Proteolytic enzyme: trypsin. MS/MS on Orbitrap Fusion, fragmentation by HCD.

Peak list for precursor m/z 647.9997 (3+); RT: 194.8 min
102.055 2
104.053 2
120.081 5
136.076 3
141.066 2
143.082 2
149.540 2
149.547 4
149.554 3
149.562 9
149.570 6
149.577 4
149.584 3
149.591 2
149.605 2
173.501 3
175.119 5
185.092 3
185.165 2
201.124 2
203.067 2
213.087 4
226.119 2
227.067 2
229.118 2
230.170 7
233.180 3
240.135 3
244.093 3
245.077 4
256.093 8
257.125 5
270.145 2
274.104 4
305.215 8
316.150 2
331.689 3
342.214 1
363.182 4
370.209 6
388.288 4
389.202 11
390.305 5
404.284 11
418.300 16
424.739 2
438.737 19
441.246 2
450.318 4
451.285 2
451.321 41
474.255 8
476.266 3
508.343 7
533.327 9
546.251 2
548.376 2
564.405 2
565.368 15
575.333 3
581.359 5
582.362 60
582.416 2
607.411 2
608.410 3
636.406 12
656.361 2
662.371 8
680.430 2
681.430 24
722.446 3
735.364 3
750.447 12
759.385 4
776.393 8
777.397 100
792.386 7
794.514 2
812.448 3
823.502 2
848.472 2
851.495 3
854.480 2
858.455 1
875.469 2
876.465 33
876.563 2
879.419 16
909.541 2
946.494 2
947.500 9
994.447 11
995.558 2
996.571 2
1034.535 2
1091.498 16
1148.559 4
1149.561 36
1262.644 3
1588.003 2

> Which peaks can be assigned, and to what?
175.119 = y1 +R; 363.182 = y3 +GM; 476.266 = y4 +L; 575.333 = y5 +V; 735.364 = y6 +C(+57.02); 792.386 = y7 +G; 879.419 = y8 +S; 994.447 = y9 +D; 1091.498 = y10 +P; 546.251 = y10++; 418.300 = b1 +(+304.21)-I; 565.368 = b2 +F; 636.406 = b3 +A; 750.447 = b4 +N; 851.495 = b5 +T; 390.305 = a1; 608.410 = a3; 823.502 = a5; 104.053 = imm(M); 120.081 = imm(F); 305.215 = intact tag

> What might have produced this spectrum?
(+304.21)-IFANTPDSGC(+57.02)VLGMR (0.99)
Apparently also in the isolation window: (+304.21)-VEEDVASDLVMK(+304.21) [z=3] - 451.321 = y1; 533.327 = b2; 582.362 = y2; 662.371 = b3; 681.430 = y3; 777.397 = b4; 794.514 = y4; 876.465 = b5; 909.541 = y5; 947.500 = b6; 996.571 = y6; 1034.535 = b7; 1149.561 = b8; 1262.644 = b9